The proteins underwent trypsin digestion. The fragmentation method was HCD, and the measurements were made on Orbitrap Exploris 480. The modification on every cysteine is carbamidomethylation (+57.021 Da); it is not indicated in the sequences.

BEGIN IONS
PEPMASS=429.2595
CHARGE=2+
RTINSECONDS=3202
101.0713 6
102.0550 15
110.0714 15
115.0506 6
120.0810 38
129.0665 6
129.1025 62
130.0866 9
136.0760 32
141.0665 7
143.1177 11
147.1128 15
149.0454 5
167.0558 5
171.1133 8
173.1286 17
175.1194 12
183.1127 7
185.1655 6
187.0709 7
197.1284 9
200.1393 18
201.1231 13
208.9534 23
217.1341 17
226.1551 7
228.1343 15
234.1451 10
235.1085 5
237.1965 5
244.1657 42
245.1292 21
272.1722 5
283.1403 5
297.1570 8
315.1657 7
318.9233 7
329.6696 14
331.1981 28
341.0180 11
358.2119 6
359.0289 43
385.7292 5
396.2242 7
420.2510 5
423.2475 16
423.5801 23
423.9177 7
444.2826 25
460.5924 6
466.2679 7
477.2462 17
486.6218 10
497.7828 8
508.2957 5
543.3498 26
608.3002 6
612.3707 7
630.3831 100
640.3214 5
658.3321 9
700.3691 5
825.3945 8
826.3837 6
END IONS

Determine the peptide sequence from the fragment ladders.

Precursor (2+) at m/z 429.2595: neutral mass 856.504 Da.

y series, C-terminal end first, starting from the mass of water plus a proton (19.018):
y1 147.1128: +128.0950 = K
y2 244.1657: +97.0529 = P
y3 331.1981: +87.0324 = S
y4 444.2826: +113.0845 = L/I
y5 543.3498: +99.0672 = V
y6 630.3831: +87.0333 = S
Remaining mass between the last y ion and MH+: 227.13 = maybe A + R, or L/I + N, or Q + V; order not shown

b ions read from the N-terminal end; the starting point is a proton (1.007):
b ion 115.0506: +114.0433 = a gap consistent with N, or G + G
b ion 228.1343: +113.0837 = L/I
b ion 315.1657: +87.0314 = S

These singly charged ions give only part of the sequence: <gap 114.0433>LSVLSPK. Mass does not tell L from I, so L stands for either.

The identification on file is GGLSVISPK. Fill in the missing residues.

The gap of 114.0433 is GG, calculated 114.043.
Whole peptide: calculated 856.502 Da, measured 856.504.

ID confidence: confident
Assigned peaks:
630.38 → y6
129.10 → y1-H2O
244.17 → y2
331.20 → y3
543.35 → y5
444.28 → y4
200.14 → a3
147.11 → y1
228.13 → b3
130.09 → y1-NH3
297.16 → b4-H2O
612.37 → y6-H2O
226.16 → y2-H2O
315.17 → b4
396.22 → b5-H2O
115.05 → b2
420.25 → parent-H2O 2+